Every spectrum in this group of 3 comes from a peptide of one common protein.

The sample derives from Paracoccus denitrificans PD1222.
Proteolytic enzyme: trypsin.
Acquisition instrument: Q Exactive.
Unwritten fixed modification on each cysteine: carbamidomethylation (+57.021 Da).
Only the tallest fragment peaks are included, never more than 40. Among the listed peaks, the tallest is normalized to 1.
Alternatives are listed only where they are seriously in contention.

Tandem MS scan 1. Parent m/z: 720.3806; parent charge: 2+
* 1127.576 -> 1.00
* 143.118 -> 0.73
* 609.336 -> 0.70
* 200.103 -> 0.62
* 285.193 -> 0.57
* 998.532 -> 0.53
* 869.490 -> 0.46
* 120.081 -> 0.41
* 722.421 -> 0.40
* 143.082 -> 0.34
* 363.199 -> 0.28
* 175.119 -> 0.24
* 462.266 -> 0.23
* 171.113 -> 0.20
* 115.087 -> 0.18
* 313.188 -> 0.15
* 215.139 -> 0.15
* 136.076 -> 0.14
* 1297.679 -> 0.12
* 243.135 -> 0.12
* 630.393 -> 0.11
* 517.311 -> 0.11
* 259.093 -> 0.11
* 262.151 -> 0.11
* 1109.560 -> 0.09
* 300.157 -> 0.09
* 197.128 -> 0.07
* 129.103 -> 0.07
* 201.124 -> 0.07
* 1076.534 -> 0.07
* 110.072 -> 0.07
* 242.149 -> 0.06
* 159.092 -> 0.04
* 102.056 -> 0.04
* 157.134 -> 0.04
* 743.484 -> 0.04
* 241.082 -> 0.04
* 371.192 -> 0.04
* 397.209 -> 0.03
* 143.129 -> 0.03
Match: AAGIEEFIFVTSR, secure, 99%
What each peak is: 175.119 y1, 262.151 y2, 363.199 y3, 462.266 y4, 609.336 y5, 722.421 y6, 869.490 y7, 998.532 y8, 1127.576 y9, 1297.679 y11, 143.082 b2, 200.103 b3, 313.188 b4, 1109.560 y9-H2O, 115.087 a2, 285.193 a4, 143.118 GI-CO internal, 171.113 GI internal, 201.124 VT internal, 215.139 IE-CO internal, 241.082 EE-H2O internal, 242.149 AGI internal, 243.135 IE internal, 259.093 EE internal, 300.157 GIE internal, 371.192 AGIE internal, 102.056 E immonium, 120.081 F immonium

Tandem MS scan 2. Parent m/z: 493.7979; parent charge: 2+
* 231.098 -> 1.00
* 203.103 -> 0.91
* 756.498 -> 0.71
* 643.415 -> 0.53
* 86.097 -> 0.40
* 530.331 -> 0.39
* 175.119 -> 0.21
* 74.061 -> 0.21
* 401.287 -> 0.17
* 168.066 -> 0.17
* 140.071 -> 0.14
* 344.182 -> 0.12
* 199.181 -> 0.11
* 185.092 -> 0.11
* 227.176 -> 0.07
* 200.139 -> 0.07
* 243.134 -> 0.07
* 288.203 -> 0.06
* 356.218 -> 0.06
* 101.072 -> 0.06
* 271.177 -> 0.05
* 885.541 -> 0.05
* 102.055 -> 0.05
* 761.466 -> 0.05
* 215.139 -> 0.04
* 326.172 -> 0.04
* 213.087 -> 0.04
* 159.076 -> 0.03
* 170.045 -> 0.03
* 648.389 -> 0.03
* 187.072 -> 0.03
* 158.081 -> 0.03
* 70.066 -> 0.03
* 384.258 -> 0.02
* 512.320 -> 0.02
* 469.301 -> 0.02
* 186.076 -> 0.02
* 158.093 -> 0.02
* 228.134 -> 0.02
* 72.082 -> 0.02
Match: TELLEILR, secure, 99%
What each peak is: 175.119 y1, 288.203 y2, 401.287 y3, 530.331 y4, 643.415 y5, 756.498 y6, 885.541 y7, 231.098 b2, 344.182 b3, 158.093 y1-NH3, 271.177 y2-NH3, 384.258 y3-NH3, 512.320 y4-H2O, 213.087 b2-H2O, 326.172 b3-H2O, 74.061 a1, 203.103 a2, 199.181 LL-CO internal, 215.139 EL-CO internal, 227.176 LL internal, 243.134 EL internal, 356.218 ELL internal, 469.301 LLEI internal, 86.097 L/I immonium, 102.055 E immonium

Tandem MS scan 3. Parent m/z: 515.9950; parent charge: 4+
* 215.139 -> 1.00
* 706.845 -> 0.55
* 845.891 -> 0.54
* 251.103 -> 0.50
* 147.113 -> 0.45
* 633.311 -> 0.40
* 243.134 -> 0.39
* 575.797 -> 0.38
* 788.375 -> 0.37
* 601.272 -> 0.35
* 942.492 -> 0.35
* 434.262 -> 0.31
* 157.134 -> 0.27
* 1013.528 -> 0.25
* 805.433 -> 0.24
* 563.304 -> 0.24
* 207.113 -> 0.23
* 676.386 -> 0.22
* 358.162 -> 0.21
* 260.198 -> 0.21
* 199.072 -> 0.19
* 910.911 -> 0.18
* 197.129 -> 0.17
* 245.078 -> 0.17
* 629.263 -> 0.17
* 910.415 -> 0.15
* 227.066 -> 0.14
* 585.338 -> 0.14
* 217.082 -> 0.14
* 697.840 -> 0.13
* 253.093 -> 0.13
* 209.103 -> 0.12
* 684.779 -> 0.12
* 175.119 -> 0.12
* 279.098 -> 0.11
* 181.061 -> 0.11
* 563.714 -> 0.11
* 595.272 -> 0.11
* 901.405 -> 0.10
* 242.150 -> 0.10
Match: GALEDYFDHAHELESSLK, secure, 99%
What each peak is: 147.113 y1, 260.198 y2, 434.262 y4, 563.304 y5, 676.386 y6, 805.433 y7, 942.492 y8, 1013.528 y9, 575.797 y10²⁺, 633.311 y11²⁺, 706.845 y12²⁺, 788.375 y13²⁺, 845.891 y14²⁺, 910.415 y15²⁺, 242.150 b3, 697.840 y12-H2O²⁺, 199.072 ES-H2O internal, 209.103 HA internal, 215.139 LE-CO internal, 217.082 ES internal, 227.066 ED-H2O internal, 243.134 LE internal, 245.078 ED internal, 251.103 DY-CO internal, 253.093 DH internal, 279.098 DY internal, 358.162 LED internal, 910.911 y15²⁺ M+1

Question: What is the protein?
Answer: UTP--glucose-1-phosphate uridylyltransferase (Pden_2297, A1B4E4).

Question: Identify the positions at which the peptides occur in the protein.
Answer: AAGIEEFIFVTSR (48-60), GALEDYFDHAHELESSLK (63-80), TELLEILR (85-92).

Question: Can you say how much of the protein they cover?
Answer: 39 of 296 residues; coverage 13%.